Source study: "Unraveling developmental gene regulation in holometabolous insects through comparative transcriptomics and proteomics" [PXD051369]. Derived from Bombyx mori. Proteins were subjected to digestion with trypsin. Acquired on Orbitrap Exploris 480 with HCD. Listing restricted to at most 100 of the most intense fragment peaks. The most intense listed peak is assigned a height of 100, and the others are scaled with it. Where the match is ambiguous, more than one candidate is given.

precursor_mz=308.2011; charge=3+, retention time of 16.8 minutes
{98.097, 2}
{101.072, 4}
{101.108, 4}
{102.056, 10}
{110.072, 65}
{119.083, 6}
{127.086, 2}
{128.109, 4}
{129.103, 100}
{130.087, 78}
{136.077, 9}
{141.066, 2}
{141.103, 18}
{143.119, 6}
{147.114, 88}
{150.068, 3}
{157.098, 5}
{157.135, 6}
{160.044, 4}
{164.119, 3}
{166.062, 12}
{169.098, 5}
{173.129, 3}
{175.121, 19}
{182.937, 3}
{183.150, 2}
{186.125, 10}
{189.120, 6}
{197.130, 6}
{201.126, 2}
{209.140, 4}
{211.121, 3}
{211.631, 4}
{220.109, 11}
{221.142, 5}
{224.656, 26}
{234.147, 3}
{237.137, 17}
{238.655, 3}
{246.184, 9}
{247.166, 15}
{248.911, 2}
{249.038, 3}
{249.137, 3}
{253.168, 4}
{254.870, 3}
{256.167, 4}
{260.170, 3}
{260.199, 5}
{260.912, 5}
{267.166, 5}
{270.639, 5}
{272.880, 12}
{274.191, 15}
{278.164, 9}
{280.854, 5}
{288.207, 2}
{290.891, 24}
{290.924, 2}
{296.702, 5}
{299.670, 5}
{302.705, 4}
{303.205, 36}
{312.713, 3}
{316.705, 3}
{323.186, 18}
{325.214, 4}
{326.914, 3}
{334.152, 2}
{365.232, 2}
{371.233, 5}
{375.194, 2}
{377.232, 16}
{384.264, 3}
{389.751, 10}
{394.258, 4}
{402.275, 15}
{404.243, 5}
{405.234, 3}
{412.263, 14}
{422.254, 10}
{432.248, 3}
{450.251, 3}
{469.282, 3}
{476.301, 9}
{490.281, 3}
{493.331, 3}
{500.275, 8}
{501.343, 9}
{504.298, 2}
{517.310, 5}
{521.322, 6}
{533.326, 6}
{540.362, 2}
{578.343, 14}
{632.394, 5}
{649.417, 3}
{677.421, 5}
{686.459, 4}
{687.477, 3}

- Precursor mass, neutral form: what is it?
  921.581 Da, found by subtracting 1.00728 from the m/z and multiplying the difference by 3.

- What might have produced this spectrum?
  VHK(cam)VVGVK (fairly high, 90%)

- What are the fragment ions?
  129.103 y1-H2O
147.114 y1
130.087 y1-NH3
110.072 immonium H
303.205 y3
237.137 b2
402.275 y4
412.263 y7++
422.254 b3
246.184 y2
501.343 y5
521.322 b4
404.243 b3-H2O
256.167 internal-VVG
686.459 y6
394.258 a3
209.140 a2
101.108 immonium K
211.631 b3++
493.331 a4
384.264 y4-H2O
504.298 b4-NH3